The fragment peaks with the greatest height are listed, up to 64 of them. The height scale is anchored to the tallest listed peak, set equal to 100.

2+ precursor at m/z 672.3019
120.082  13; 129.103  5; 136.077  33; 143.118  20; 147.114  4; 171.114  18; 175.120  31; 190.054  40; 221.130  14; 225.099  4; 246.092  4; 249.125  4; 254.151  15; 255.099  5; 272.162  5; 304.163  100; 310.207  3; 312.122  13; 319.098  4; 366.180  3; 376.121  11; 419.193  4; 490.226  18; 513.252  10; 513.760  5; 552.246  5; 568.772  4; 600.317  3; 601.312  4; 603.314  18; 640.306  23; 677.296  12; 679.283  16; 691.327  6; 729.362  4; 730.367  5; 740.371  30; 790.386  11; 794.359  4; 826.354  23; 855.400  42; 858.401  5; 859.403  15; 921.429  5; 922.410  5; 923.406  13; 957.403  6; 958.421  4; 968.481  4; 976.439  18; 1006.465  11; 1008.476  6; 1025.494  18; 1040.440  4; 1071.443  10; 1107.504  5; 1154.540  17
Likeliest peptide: (+42.01)-M(+15.99)EGIDHLADER
ID confidence: 99%
Other contenders: -
Mods: acetylation on the N-terminus and oxidation on M1 | Theoretical neutral mass: 1342.5823 Da | Precursor mass error: +5.1 ppm | Cleavages seen: 10 of 10 | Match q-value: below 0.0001 | Measured neutral mass: 1342.589 Da
Annotation:
304.163	y(2)
855.400	y(7)
190.054	b(1)
175.120	y(1)
740.371	y(6)
640.306	parent-CH4SO 2+
143.118	internal GI-CO
171.114	internal GI
1025.494	y(9)
490.226	y(4)
603.314	y(5)
976.439	b(9)-CH4SO
1154.540	y(10)
312.122	b(3)-CH4SO
677.296	b(6)-CH4SO
376.121	b(3)
513.252	y(9) 2+
1008.476	y(9)-NH3
255.099	b(2)-CH4SO
319.098	b(2)
968.481	y(8)
568.772	y(10)-H2O 2+
1040.440	b(9)
419.193	y(3)
366.180	internal IDH

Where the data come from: The sample is from Arabidopsis thaliana. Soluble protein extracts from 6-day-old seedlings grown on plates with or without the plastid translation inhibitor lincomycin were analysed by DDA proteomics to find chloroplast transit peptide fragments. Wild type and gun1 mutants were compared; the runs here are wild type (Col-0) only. Conditions of this sample: strain: Col-0; genotype: wild type; material: seedlings (cotyledons); treatment: none (no lincomycin); time: 6 days after sowing; extract: soluble protein fraction. Proteolytic enzyme: trypsin. The mass spectrometer used for acquisition was Q Exactive.